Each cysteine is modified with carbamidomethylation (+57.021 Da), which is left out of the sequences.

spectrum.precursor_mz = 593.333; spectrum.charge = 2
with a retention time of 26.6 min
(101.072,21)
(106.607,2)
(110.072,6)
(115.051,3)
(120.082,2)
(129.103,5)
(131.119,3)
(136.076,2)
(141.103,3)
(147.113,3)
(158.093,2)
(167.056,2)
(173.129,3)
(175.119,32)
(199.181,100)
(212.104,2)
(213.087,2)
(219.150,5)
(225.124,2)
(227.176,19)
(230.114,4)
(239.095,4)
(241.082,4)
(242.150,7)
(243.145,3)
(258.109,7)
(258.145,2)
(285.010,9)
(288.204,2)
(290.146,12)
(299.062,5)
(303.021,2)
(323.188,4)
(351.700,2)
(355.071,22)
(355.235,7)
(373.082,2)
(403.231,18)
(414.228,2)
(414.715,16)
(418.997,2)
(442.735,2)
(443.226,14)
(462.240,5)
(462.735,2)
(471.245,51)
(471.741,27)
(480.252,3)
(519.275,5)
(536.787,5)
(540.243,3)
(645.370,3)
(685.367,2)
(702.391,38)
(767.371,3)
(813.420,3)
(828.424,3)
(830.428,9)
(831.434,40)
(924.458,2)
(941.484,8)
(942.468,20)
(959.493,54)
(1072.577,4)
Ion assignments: Imm-Q = 101.072; y1-NH3 = 158.093; y1 = 175.119; a2 = 199.181; b2 = 227.176; internal QE-CO = 230.114; internal IQ = 242.150; internal QE = 258.109; y2 = 290.146; y4++ = 323.188; y5++ = 351.700; b3 = 355.235; y3 = 403.231; y7-H2O++ = 471.245; y7-NH3++ = 471.741; y7++ = 480.252; y8++ = 536.787; y4 = 645.370; y5-NH3 = 685.367; y5 = 702.391; y6-H2O = 813.420; y6 = 831.434; y7-H2O = 941.484; y7-NH3 = 942.468; y7 = 959.493; y8 = 1072.577
What it could be:
1) LIQEGK[GG]LDR	99%
Modifications: a diglycine remnant of ubiquitin on K6; Elemental formula: C50H88N16O17; Monoisotopic mass: 1184.6513 Da; Bonds covered: 8 of 8; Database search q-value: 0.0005; Species: Homo sapiens; Order taken from the database: none

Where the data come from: The analysed material came from Homo sapiens. Recorded for this sample: strain: U2OS; material: cells; treatment: MG132 (proteasome inhibitor); dose: 10 µM; time: 4 h; medium: DMEM with 10% fetal bovine serum; extract: diGly (K-ε-GG) antibody enrichment; fraction: pool P2. Proteolytic enzyme: trypsin. Fragmentation was carried out by HCD, with Q Exactive as the instrument.